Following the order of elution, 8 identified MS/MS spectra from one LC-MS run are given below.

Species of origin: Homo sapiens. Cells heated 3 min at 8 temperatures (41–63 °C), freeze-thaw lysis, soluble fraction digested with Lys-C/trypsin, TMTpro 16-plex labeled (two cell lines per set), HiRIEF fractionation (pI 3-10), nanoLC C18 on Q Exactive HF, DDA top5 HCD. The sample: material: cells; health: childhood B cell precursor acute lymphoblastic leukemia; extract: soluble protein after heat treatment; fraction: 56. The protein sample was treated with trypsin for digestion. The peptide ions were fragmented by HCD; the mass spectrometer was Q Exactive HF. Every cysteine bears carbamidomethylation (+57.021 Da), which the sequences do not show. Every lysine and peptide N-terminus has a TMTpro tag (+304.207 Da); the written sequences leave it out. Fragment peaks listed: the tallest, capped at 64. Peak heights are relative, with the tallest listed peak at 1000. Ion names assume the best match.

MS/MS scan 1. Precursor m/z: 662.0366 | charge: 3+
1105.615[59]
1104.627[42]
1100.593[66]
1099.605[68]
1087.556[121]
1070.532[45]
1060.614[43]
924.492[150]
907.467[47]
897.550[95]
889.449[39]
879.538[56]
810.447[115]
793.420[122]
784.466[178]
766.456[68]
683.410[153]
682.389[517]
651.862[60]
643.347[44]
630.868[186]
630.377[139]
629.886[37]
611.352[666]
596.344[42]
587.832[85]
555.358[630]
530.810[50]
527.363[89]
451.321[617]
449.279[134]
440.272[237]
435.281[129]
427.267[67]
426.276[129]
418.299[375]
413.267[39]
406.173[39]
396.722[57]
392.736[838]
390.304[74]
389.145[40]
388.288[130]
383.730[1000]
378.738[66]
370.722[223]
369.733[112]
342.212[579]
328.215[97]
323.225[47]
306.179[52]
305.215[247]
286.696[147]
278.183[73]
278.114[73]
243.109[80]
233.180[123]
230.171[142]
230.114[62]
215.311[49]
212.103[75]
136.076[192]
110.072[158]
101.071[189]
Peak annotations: 451.321 (y1 +K); 611.352 (y2 +C); 306.179 (y2^2+); 682.389 (y3 +A); 810.447 (y4 +Q); 924.492 (y5 +N); 1087.556 (y6 +Y); 418.299 (b1 +L); 555.358 (b2 +H); 278.183 (b2^2+); 342.212 (b3^2+ +Q); 784.466 (b4 +T); 392.736 (b4^2+); 897.550 (b5 +I); 449.279 (b5^2+); 1060.614 (b6 +Y); 530.810 (b6^2+); 587.832 (b7^2+ +N); 651.862 (b8^2+ +Q); 793.420 (y4-NH3); 907.467 (y5-NH3); 1070.532 (y6-NH3); 766.456 (b4-H2O); 383.730 (b4-H2O^2+); 879.538 (b5-H2O); 440.272 (b5-H2O^2+); 643.347 (b8-NH3^2+); 390.304 (a1); 527.363 (a2); 212.103 (int QT-H2O); 230.114 (int QT); 243.109 (int NQ); 278.114 (int YN); 406.173 (int YNQ); 101.071 (imm. Q); 110.072 (imm. H); 136.076 (imm. Y); 305.215 (intact tag)
Best match: LHQTIYNQACK (99%)
Mass error: +1.1 ppm
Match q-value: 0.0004
Species: Homo sapiens
Residues whose order the peaks leave open: none

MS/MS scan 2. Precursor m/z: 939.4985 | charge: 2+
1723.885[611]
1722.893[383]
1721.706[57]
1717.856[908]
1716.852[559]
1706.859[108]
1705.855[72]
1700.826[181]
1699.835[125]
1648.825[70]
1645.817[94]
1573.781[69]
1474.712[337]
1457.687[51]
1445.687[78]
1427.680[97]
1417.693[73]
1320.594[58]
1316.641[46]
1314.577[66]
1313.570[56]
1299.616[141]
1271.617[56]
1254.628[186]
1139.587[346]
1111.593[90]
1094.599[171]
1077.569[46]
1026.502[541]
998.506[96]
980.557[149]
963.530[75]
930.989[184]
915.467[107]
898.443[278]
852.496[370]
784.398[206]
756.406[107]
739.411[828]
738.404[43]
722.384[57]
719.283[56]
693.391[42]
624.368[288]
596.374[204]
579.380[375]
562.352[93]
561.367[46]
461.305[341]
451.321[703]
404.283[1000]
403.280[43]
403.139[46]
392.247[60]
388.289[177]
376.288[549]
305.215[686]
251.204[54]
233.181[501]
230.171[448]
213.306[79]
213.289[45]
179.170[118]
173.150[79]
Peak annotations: 451.321 (y1 +K); 579.380 (y2 +Q); 739.411 (y3 +C); 852.496 (y4 +L); 980.557 (y5 +Q); 1094.599 (y6 +N); 1254.628 (y7 +C); 1417.693 (y8 +Y); 1474.712 (y9 +G); 404.283 (b1 +V); 461.305 (b2 +G); 624.368 (b3 +Y); 784.398 (b4 +C); 898.443 (b5 +N); 1026.502 (b6 +Q); 1139.587 (b7 +L); 1299.616 (b8 +C); 1427.680 (b9 +Q); 561.367 (y2-H2O); 562.352 (y2-NH3); 722.384 (y3-NH3); 963.530 (y5-NH3); 1077.569 (y6-NH3); 1457.687 (y9-NH3); 376.288 (a1); 596.374 (a3); 756.406 (a4); 998.506 (a6); 1111.593 (a7); 1271.617 (a8); 930.989 (parent-NH3^2+); 403.139 (int CNQ); 305.215 (intact tag)
Best match: VGYCNQLCQK (99%)
Mass error: +2.1 ppm
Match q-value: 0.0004
Species: Homo sapiens
Residues whose order the peaks leave open: none

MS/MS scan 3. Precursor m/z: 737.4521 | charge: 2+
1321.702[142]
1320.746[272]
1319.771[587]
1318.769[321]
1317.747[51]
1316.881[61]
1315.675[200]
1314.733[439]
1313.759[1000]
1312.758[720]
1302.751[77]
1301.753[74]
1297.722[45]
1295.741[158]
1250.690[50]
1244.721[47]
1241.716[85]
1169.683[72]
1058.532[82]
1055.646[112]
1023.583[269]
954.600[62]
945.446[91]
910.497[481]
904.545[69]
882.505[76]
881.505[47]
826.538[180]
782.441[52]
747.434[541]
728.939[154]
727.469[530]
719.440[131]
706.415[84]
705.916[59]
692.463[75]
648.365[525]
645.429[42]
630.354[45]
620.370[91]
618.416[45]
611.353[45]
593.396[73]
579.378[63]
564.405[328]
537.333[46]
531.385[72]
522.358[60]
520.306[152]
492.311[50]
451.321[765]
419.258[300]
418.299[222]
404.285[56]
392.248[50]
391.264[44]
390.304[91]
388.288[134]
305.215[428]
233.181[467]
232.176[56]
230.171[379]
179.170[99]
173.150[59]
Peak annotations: 451.321 (y1 +K); 564.405 (y2 +L); 727.469 (y3 +Y); 826.538 (y4 +V); 954.600 (y5 +Q); 1055.646 (y6 +T); 419.258 (b1 +N); 520.306 (b2 +T); 648.365 (b3 +Q); 747.434 (b4 +V); 910.497 (b5 +Y); 1023.583 (b6 +L); 630.354 (b3-H2O); 391.264 (a1); 492.311 (a2); 620.370 (a3); 719.440 (a4); 882.505 (a5); 728.939 (parent-NH3^2+); 305.215 (intact tag)
Best match: NTQVYLK (99%)
Mass error: +3.3 ppm
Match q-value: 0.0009
Species: Homo sapiens
Residues whose order the peaks leave open: none

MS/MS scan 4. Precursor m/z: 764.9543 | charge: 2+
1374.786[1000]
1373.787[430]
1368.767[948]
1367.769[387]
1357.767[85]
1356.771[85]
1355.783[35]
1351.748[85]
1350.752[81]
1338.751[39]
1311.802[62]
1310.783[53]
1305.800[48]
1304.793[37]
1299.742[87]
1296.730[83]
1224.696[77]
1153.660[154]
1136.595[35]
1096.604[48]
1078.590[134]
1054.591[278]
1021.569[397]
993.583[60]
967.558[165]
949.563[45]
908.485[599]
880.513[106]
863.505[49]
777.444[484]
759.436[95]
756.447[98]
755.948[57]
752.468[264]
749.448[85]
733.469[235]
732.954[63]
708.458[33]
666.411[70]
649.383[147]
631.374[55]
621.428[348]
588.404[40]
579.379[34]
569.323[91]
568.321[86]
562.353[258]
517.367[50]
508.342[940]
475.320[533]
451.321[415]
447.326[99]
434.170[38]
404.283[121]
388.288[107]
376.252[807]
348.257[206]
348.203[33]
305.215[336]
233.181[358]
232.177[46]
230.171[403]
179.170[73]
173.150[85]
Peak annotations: 451.321 (y1 +K); 508.342 (y2 +G); 621.428 (y3 +I); 752.468 (y4 +M); 967.558 (y6 +SQ); 1054.591 (y7 +S); 1153.660 (y8 +V); 376.252 (b1 +A); 475.320 (b2 +V); 562.353 (b3 +S); 649.383 (b4 +S); 777.444 (b5 +Q); 908.485 (b6 +M); 1021.569 (b7 +I); 1078.590 (b8 +G); 863.505 (y5-NH3); 631.374 (b4-H2O); 759.436 (b5-H2O); 348.257 (a1); 447.326 (a2); 749.448 (a5); 755.948 (parent-H2O^2+); 756.447 (parent-NH3^2+); 434.170 (int SSQM); 305.215 (intact tag)
Best match: AVSSQMIGK (99%)
Mass error: +0.0 ppm
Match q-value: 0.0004
Species: Homo sapiens
Residues whose order the peaks leave open: none

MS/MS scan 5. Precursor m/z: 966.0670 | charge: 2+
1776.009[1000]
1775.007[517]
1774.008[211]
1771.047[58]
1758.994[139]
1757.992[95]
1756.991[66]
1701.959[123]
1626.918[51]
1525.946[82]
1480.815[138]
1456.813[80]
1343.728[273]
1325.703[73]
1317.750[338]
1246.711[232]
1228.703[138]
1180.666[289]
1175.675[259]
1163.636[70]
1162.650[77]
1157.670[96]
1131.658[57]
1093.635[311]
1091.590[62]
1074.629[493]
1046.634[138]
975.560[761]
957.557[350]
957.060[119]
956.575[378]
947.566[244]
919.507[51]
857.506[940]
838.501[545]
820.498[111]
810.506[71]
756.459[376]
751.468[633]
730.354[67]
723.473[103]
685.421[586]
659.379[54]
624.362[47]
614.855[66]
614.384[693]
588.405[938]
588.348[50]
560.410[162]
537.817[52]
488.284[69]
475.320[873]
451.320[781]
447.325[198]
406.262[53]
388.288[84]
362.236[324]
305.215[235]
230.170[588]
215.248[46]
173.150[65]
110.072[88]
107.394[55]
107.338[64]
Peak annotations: 451.320 (y1 +K); 614.384 (y2 +Y); 685.421 (y3 +A); 756.459 (y4 +A); 857.506 (y5 +T); 956.575 (y6 +V); 1093.635 (y7 +H); 1180.666 (y8 +S); 1343.728 (y9 +Y); 1456.813 (y10 +I); 362.236 (b1 +G); 475.320 (b2 +L); 588.405 (b3 +I); 751.468 (b4 +Y); 838.501 (b5 +S); 975.560 (b6 +H); 488.284 (b6^2+); 1074.629 (b7 +V); 537.817 (b7^2+); 1175.675 (b8 +T); 588.348 (b8^2+); 1246.711 (b9 +A); 1317.750 (b10 +A); 659.379 (b10^2+); 1480.815 (b11 +Y); 1162.650 (y8-H2O); 1163.636 (y8-NH3); 820.498 (b5-H2O); 1157.670 (b8-H2O); 1228.703 (b9-H2O); 614.855 (b9-H2O^2+); 447.325 (a2); 560.410 (a3); 723.473 (a4); 810.506 (a5); 947.566 (a6); 1046.634 (a7); 957.060 (parent-H2O^2+); 957.557 (parent-NH3^2+); 110.072 (imm. H); 305.215 (intact tag)
Best match: GLIYSHVTAAYK (99%)
Mass error: +1.1 ppm
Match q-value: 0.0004
Species: Homo sapiens
Residues whose order the peaks leave open: none

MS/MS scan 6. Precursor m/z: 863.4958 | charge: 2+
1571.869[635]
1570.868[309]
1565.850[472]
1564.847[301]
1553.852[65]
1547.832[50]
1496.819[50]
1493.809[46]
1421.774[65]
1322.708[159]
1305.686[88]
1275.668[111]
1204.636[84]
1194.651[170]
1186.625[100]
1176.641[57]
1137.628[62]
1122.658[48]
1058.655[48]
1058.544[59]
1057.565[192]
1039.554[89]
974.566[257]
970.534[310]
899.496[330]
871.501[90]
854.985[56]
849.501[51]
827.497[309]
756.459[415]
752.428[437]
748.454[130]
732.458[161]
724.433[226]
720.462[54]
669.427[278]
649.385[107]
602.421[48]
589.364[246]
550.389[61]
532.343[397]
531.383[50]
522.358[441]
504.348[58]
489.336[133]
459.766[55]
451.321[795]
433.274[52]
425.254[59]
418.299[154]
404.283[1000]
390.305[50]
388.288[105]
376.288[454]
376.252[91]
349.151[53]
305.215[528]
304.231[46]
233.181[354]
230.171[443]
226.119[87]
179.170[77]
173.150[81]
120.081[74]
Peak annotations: 451.321 (y1 +K); 522.358 (y2 +A); 669.427 (y3 +F); 756.459 (y4 +S); 827.497 (y5 +A); 974.566 (y6 +F); 1137.628 (y7 +Y); 1194.651 (y8 +G); 1322.708 (y9 +Q); 404.283 (b1 +V); 532.343 (b2 +Q); 589.364 (b3 +G); 752.428 (b4 +Y); 899.496 (b5 +F); 970.534 (b6 +A); 1057.565 (b7 +S); 1204.636 (b8 +F); 1275.668 (b9 +A); 1176.641 (y8-H2O); 1305.686 (y9-NH3); 1039.554 (b7-H2O); 1186.625 (b8-H2O); 376.288 (a1); 504.348 (a2); 724.433 (a4); 871.501 (a5); 854.985 (parent-NH3^2+); 349.151 (int QGY); 120.081 (imm. F); 305.215 (intact tag)
Best match: VQGYFASFAK (99%)
Mass error: +1.4 ppm
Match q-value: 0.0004
Species: Homo sapiens
Residues whose order the peaks leave open: none

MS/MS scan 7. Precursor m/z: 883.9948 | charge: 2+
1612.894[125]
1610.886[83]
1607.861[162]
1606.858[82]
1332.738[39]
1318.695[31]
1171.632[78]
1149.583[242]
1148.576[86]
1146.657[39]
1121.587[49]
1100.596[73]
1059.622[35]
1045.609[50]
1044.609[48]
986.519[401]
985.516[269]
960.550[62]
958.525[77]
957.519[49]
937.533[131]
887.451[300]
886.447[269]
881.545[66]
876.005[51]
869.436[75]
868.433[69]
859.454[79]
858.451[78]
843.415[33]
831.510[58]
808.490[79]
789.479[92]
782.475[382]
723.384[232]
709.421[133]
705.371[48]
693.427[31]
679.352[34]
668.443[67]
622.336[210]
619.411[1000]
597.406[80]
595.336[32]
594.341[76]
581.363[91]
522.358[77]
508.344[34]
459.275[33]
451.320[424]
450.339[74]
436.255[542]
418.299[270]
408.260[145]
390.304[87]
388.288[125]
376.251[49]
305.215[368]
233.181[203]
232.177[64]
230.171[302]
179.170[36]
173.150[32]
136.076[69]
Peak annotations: 451.320 (y1 +K); 522.358 (y2 +A); 619.411 (y3 +P); 782.475 (y4 +Y); 881.545 (y5 +V); 1044.609 (y6 +Y); 436.255 (b1 +M); 622.336 (b2 +W); 723.384 (b3 +T); 886.447 (b4 +Y); 985.516 (b5 +V); 1148.576 (b6 +Y); 705.371 (b3-H2O); 868.433 (b4-H2O); 408.260 (a1); 594.341 (a2); 858.451 (a4); 957.519 (a5); 136.076 (imm. Y); 305.215 (intact tag); 859.454 (a4 13C); 869.436 (b4-H2O 13C); 887.451 (b4 13C); 1045.609 (y6 13C)
Best match: MWTYVYPAK (99%)
Mass error: +1.6 ppm
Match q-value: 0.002
Species: Homo sapiens
Residues whose order the peaks leave open: none

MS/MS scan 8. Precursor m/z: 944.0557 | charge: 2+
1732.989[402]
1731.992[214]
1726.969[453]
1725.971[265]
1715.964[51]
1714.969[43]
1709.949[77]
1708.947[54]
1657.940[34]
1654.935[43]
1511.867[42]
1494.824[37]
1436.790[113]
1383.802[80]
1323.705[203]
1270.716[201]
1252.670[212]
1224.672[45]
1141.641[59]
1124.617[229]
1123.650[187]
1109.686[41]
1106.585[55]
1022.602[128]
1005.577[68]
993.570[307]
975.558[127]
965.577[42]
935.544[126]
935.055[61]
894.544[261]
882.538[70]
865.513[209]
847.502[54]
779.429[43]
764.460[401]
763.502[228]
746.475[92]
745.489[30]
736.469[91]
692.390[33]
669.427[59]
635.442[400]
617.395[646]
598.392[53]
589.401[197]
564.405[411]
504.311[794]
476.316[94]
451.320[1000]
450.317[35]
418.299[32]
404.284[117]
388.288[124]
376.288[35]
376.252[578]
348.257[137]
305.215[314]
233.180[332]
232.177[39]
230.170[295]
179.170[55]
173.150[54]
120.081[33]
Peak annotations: 451.320 (y1 +K); 564.405 (y2 +L); 635.442 (y3 +A); 763.502 (y4 +Q); 894.544 (y5 +M); 1022.602 (y6 +Q); 1123.650 (y7 +T); 1270.716 (y8 +F); 1383.802 (y9 +I); 1511.867 (y10 +Q); 376.252 (b1 +A); 504.311 (b2 +Q); 617.395 (b3 +I); 764.460 (b4 +F); 865.513 (b5 +T); 993.570 (b6 +Q); 1124.617 (b7 +M); 1252.670 (b8 +Q); 1323.705 (b9 +A); 1436.790 (b10 +L); 745.489 (y4-H2O); 746.475 (y4-NH3); 1005.577 (y6-NH3); 1494.824 (y10-NH3); 847.502 (b5-H2O); 975.558 (b6-H2O); 348.257 (a1); 476.316 (a2); 589.401 (a3); 736.469 (a4); 965.577 (a6); 1224.672 (a8); 935.055 (parent-H2O^2+); 935.544 (parent-NH3^2+); 120.081 (imm. F); 305.215 (intact tag)
Best match: AQIFTQMQALK (99%)
Mass error: +1.3 ppm
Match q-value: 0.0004
Species: Homo sapiens
Residues whose order the peaks leave open: none